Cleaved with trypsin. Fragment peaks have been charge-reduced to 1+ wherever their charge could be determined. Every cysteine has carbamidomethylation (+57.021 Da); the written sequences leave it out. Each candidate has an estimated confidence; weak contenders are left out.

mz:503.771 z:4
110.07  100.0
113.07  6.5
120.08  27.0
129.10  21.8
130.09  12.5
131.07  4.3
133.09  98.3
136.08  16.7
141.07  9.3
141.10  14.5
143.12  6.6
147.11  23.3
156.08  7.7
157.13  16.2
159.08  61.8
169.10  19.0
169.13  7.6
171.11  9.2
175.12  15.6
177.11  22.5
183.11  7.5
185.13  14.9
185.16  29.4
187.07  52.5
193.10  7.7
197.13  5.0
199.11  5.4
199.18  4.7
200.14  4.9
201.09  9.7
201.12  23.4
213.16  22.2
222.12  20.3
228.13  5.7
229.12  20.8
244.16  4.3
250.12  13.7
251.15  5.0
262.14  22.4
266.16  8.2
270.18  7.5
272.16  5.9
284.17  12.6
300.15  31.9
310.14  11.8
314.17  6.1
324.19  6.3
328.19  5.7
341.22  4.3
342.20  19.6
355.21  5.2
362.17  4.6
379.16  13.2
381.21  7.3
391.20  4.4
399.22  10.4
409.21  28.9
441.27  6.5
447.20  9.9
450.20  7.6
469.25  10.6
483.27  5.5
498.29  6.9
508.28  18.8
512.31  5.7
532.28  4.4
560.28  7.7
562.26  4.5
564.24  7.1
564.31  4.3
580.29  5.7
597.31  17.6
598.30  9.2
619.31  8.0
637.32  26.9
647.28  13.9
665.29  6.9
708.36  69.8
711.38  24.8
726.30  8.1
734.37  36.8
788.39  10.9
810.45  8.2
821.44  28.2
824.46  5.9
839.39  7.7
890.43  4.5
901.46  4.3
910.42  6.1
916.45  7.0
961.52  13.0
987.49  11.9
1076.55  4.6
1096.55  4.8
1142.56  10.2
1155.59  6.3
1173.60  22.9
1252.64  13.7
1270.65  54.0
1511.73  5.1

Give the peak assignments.
imm H (110.07), y11 (1270.65), a2 (185.16), y6 (711.38), y1 (147.11), y10 (1173.60), b2 (213.16), y1-H2O (129.10), b3 (342.20), y11-H2O (1252.64), y8 (961.52), y2 (284.17), y1-NH3 (130.09), PPD internal (310.14), EVLG internal (399.22), PPDH internal (447.20), y2-H2O (266.16), PPDHL internal (560.28), VLG internal (270.18), b4 (441.27), y10-H2O (1155.59), b3-H2O (324.19), y7 (824.46), y5-H2O (580.29), VEV internal (328.19), y4 (483.27), y3 (355.21), y9 (1076.55)

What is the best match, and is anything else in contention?
IVEVLGMPPDHLLDQAHK
Chance of being right: 0.99